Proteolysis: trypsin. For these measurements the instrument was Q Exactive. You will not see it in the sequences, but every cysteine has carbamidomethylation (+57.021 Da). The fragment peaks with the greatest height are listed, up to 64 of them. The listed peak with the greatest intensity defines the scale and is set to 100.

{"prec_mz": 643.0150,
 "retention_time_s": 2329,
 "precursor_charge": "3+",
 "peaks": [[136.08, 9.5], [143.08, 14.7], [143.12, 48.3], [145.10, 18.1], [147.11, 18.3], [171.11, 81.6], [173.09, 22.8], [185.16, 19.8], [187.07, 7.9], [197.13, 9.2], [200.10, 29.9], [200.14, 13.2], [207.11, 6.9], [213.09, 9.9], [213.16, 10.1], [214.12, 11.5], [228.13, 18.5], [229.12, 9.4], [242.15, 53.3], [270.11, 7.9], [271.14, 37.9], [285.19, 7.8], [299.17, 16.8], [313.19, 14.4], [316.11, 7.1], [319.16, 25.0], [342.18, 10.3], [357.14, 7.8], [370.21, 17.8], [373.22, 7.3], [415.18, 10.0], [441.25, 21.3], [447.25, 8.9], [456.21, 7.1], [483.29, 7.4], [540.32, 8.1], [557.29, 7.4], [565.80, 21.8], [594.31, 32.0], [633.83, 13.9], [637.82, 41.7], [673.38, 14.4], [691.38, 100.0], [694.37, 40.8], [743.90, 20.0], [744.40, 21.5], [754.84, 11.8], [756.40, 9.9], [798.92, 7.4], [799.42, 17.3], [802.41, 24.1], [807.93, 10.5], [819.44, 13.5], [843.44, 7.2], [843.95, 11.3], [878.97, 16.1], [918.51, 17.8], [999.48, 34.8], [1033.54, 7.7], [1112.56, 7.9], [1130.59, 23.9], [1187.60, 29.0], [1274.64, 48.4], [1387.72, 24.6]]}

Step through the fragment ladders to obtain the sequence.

A neutral mass of 1926.023 Da follows from the precursor at m/z 643.0150 with charge 3+.

Start at 19.018 (water plus a proton) and follow the y series from the C-terminus:
y1 147.11: +128.09 = K
y3 319.16: +172.05 = a gap that could be D + G
y4 447.25: +128.09 = K
y6 691.38: +244.13 = a gap that could be F + P, or L/I + M
y7 819.44: +128.06 = Q
y8 918.51: +99.07 = V
y9 1033.54: +115.03 = D
y10 1130.59: +97.05 = P
y11 1187.60: +57.01 = G
y12 1274.64: +87.04 = S
y13 1387.72: +113.08 = L/I
Spacing between the final y ion and MH+: 539.31 = a stretch that the mass alone does not identify

In the b series, reading runs from the N-terminus and begins at a proton (1.007):
b2 171.11: +170.10 = a gap that could be A + V, or G + L/I
b3 242.15: +71.04 = A
b4 313.19: +71.04 = A
b5 441.25: +128.06 = Q
b6 540.32: +99.07 = V

That gives <170.10>AAQVLSGPDVQ<244.13>K<172.05>K; these steps do not settle the rest. Read L as L or I.

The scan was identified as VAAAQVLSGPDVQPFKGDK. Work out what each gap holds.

170.10: VA, 170.106 by calculation
244.13: PF, 244.121 by calculation
172.05: GD, 172.048 by calculation
The peptide's calculated mass is 1926.021 Da.

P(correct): 0.99
Fragment annotation: y1 147.11; y3 319.16; y4 447.25; y6 691.38; y7 819.44; y8 918.51; y9 1033.54; y10 1130.59; y10(2+) 565.80; y11 1187.60; y12 1274.64; y12(2+) 637.82; y13 1387.72; y13(2+) 694.37; y14(2+) 743.90; y15(2+) 807.93; y16(2+) 843.44; y17(2+) 878.97; b2 171.11; b3 242.15; b4 313.19; b5 441.25; b6 540.32; y7-NH3 802.41; y15-H2O(2+) 798.92; y15-NH3(2+) 799.42; a2 143.12; a4 285.19; int(AA) 143.08; int(VL-CO) 185.16; int(AQ) 200.10; int(QV-CO) 200.14; int(PD) 213.09; int(VL) 213.16; int(AAA) 214.12; int(QV) 228.13; int(GPD) 270.11; int(AAQ) 271.14; int(AQV) 299.17; int(AAAQ) 342.18; int(SGPD) 357.14; int(AAQV) 370.21; int(PFK) 373.22; y14(2+) M+1 744.40; y16(2+) M+1 843.95